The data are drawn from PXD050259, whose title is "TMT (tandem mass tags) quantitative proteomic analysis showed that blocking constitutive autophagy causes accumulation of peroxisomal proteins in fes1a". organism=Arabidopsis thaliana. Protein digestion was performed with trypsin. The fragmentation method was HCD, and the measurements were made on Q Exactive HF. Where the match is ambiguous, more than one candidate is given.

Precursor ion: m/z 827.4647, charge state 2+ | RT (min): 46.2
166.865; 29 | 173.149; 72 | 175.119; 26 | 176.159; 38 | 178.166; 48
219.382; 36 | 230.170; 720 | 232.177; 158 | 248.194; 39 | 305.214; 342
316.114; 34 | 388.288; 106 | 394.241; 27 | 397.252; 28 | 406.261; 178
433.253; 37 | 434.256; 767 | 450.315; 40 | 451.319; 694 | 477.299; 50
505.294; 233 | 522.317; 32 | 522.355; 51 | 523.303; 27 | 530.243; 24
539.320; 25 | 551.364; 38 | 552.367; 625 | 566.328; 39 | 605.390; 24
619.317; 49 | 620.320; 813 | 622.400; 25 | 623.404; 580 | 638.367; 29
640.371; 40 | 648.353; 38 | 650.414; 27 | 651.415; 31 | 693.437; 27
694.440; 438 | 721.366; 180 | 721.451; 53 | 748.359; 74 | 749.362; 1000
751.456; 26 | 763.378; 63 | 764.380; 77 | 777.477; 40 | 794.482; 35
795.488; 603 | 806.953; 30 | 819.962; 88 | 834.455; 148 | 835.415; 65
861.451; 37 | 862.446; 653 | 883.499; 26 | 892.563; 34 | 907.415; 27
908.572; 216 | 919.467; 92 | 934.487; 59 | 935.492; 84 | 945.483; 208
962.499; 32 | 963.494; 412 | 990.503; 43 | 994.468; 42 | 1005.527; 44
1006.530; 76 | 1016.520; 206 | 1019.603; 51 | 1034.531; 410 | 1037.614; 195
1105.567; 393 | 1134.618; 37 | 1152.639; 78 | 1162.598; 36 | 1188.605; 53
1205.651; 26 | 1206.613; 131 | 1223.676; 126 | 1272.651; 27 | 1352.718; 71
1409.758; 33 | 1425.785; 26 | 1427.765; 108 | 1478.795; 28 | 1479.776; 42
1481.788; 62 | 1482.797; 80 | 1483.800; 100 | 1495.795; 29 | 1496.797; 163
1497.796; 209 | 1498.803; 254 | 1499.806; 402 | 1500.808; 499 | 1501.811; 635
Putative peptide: [TMTpro]-EVDDAVAQAK[TMTpro], 85%
Molecular formula: C59[13C]14H122N14[15N]4O24 | Calculated mass: 1652.9230 Da | Precursor error: -5.0 ppm | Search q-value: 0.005
Annotation:
whole tag: 305.214
a1: 406.261
b1: 434.256
y1: 451.319
y2: 522.355
b3: 648.353
y3: 650.414
y4: 721.451
b4: 763.378